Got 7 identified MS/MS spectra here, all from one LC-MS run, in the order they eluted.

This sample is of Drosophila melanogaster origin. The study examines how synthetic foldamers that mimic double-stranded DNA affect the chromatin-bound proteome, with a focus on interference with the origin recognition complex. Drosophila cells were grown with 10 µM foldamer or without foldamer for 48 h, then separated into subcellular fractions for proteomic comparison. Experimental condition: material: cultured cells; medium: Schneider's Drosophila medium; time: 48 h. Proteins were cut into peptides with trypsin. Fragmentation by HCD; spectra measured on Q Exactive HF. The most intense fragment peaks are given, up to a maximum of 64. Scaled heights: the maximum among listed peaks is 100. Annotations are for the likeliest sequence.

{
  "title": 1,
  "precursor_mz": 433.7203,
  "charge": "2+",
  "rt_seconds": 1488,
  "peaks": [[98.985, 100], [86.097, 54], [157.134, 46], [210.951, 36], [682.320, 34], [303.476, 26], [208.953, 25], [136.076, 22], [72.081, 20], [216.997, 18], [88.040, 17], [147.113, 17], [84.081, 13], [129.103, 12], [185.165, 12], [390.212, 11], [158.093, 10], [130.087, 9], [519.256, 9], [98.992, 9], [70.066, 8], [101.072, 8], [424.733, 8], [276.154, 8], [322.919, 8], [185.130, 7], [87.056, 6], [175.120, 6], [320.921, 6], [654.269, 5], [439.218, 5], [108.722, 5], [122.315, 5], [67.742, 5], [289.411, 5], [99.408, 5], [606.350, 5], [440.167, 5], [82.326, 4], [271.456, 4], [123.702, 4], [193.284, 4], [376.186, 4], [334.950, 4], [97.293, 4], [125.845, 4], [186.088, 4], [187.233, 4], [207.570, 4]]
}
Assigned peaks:
  175.120 y1+
  390.212 y3+
  519.256 y4+
  682.320 y5+
  185.130 b2+
  158.093 y1-NH3+
  157.134 a2+
  86.097 imm. L/I
  101.072 imm. Q
  136.076 imm. Y
Ranking:
* AIYEQSR - 0.95
Molecular formula: C37H59N11O13
Precursor mass error: -3.8 ppm
Intensity explained: 32%
From protein: Protein hu-li tai shao (hts, Q02645)

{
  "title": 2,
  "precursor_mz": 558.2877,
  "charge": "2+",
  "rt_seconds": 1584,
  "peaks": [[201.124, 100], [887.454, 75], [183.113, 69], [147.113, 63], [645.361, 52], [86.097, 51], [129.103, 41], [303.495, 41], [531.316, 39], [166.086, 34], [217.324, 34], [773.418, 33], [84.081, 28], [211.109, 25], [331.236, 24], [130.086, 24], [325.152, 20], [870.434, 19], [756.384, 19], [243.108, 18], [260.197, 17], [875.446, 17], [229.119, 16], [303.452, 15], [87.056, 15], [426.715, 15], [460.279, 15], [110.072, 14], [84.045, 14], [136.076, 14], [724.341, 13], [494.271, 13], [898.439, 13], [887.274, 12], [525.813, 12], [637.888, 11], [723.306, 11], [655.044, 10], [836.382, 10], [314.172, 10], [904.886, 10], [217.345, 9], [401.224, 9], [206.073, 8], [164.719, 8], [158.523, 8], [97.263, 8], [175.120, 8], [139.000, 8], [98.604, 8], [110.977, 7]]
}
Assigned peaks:
  147.113 y1+
  260.197 y2+
  331.236 y3+
  460.279 y4+
  531.316 y5+
  645.361 y6+
  773.418 y7+
  887.454 y8+
  229.119 b2+
  129.103 y1-H2O+
  130.086 y1-NH3+
  756.384 y7-NH3+
  870.434 y8-NH3+
  211.109 b2-H2O+
  325.152 b3-H2O+
  201.124 a2+
  243.108 int. NQ
  314.172 int. EAL
  84.045 imm. E-H2O
  84.081 imm. K-NH3
  86.097 imm. L/I
  87.056 imm. N
Ranking:
* EVNQNAEALK - 0.99
Molecular formula: C46H78N14O18
Precursor mass error: -0.9 ppm
Intensity explained: 61%

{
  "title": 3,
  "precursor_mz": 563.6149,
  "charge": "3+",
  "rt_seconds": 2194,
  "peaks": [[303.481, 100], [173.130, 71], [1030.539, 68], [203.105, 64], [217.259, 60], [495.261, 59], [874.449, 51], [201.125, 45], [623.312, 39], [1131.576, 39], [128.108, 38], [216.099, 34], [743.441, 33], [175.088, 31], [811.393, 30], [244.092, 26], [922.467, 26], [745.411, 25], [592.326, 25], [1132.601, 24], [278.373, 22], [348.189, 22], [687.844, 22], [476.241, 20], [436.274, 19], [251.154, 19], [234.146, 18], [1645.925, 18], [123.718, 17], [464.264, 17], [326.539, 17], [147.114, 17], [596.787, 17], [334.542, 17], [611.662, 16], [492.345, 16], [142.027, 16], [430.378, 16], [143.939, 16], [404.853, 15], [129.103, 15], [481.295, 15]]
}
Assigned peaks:
  147.114 y1+
  234.146 y2+
  348.189 y3+
  495.261 y4+
  745.411 y6+
  874.449 y7+
  1030.539 y9+
  1131.576 y10+
  623.312 y11++
  687.844 y12++
  201.125 b2+
  129.103 y1-H2O+
  173.130 a2+
Ranking:
* VTNENTGVEHIFNSK - 0.99
Molecular formula: C72H113N21O26
Precursor mass error: +3.7 ppm
Intensity explained: 39%
From protein: GEO12024p1 (Dmel\CG15019, Q9VZC8)

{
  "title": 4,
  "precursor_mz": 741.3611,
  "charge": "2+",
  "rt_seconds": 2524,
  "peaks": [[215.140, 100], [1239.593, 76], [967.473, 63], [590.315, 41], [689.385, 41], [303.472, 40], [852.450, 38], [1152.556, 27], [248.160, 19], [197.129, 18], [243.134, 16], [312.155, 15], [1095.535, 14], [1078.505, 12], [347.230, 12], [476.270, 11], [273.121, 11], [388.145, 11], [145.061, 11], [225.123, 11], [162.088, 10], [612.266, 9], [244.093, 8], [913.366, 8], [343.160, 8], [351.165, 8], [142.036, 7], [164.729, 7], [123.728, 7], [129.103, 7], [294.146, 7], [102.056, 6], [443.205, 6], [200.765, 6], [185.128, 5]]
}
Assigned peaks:
  248.160 y2+
  347.230 y3+
  476.270 y4+
  590.315 y5+
  689.385 y6+
  852.450 y7+
  967.473 y8+
  1095.535 y9+
  1152.556 y10+
  1239.593 y11+
  243.134 b2+
  129.103 y1-H2O+
  1078.505 y9-NH3+
  225.123 b2-H2O+
  312.155 b3-H2O+
  612.266 b6-H2O+
  102.056 a1+
  215.140 a2+
  145.061 int. SG
  244.093 int. QD
  273.121 int. SGQ
  343.160 int. VNE
  388.145 int. SGQD
Ranking:
* EISGQDYVNEVTK - 0.99
Molecular formula: C63H100N16O25
Precursor mass error: +2.1 ppm
Intensity explained: 81%
From protein: Phosducin-like protein 2 (PhLP2, Q8MR62)

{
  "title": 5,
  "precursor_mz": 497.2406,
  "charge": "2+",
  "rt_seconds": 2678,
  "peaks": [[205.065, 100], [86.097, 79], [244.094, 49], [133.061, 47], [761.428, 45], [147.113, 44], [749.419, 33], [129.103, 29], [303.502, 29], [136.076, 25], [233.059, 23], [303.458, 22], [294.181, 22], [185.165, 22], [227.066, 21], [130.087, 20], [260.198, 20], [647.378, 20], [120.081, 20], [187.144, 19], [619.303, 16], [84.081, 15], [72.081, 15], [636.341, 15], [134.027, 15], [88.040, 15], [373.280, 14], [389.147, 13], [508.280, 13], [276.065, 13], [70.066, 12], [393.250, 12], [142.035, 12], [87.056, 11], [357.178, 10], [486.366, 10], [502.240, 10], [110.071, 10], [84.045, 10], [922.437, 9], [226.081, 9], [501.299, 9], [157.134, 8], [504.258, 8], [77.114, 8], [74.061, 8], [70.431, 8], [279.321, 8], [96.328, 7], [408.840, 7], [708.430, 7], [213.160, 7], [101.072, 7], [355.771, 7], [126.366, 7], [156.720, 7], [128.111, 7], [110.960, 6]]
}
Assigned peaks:
  147.113 y1+
  260.198 y2+
  373.280 y3+
  486.366 y4+
  647.378 y5+
  761.428 y6+
  922.437 y7+
  233.059 b2+
  129.103 y1-H2O+
  130.087 y1-NH3+
  205.065 a2+
  389.147 int. NC[+58.0055]L
  84.081 imm. K-NH3
  86.097 imm. L/I
  87.056 imm. N
Ranking:
* AC[+58.0055]NC[+58.0055]LLLK - 0.90
From protein: Enolase (Eno, P15007)
Another precursor seems to contribute: DQIQDVFK (2+, m/z 496.76): b2+ 244.094, y2+ 294.181, b3+ 357.178, y3+ 393.250, y4+ 508.280, y6+ 749.419

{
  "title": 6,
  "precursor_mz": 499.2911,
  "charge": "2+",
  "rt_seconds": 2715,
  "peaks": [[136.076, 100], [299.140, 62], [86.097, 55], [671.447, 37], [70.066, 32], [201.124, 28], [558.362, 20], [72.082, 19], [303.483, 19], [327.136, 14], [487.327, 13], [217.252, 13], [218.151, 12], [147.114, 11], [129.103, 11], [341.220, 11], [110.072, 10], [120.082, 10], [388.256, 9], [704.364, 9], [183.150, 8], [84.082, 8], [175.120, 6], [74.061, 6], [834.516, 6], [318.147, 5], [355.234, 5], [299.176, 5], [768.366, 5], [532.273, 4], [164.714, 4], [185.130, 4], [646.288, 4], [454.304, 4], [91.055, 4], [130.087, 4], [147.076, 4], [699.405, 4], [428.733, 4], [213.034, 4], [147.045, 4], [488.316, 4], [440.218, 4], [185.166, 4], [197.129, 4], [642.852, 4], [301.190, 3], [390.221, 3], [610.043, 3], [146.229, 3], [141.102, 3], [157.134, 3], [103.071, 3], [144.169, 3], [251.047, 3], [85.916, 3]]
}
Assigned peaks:
  147.114 y1+
  218.151 y2+
  388.256 y4+
  487.327 y5+
  558.362 y6+
  671.447 y7+
  834.516 y8+
  327.136 b2+
  440.218 b3+
  129.103 y1-H2O+
  130.087 y1-NH3+
  201.124 y2-NH3+
  299.140 a2+
  157.134 int. LA-CO
  185.130 int. LA
  341.220 int. LAVG
  72.082 imm. V
  84.082 imm. K-NH3
  86.097 imm. L/I
  136.076 imm. Y
Ranking:
* YYLAVGIAK - 0.99
Molecular formula: C49H76N10O12
Precursor mass error: +3.2 ppm
Intensity explained: 67%
From protein: Splicing factor 3B subunit 3 (Sf3b3, Q9W0M7)

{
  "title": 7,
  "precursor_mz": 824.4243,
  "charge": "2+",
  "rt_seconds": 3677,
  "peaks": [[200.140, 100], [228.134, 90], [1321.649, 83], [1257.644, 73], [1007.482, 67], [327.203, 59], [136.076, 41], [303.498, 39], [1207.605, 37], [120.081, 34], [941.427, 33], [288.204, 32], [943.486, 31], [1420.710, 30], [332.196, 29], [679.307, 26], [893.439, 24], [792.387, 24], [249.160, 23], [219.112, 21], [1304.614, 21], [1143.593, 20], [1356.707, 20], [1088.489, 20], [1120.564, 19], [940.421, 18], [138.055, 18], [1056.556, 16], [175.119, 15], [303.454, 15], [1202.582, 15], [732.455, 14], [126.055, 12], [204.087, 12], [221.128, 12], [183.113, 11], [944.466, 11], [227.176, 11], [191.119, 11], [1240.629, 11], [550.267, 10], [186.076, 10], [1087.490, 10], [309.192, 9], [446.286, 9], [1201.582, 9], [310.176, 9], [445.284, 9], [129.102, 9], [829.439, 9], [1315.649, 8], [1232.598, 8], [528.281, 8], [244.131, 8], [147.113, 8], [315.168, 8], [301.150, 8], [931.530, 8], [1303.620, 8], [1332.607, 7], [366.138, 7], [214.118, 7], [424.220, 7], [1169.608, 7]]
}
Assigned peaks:
  175.119 y1+
  288.204 y2+
  550.267 y4+
  679.307 y5+
  792.387 y6+
  893.439 y7+
  1007.482 y8+
  1120.564 y9+
  1207.605 y10+
  1321.649 y11+
  1420.710 y12+
  228.134 b2+
  327.203 b3+
  528.281 b5+
  829.439 y7-CH4SO+
  943.486 y8-CH4SO+
  1257.644 y11-CH4SO+
  1303.620 y11-H2O+
  1304.614 y11-NH3+
  1356.707 y12-CH4SO+
  309.192 b3-H2O+
  310.176 b3-NH3+
  424.220 b4-NH3+
  200.140 a2+
  214.118 int. VN
  301.150 int. VNS
  315.168 int. NSL
Ranking:
* NLVNSLNTLEM[Oxidation]DLR - 0.99
Molecular formula: C68H118N20O25S
Precursor mass error: +2.6 ppm
Intensity explained: 60%
From protein: Probable prefoldin subunit 2 (Pfdn2, Q9VTE5)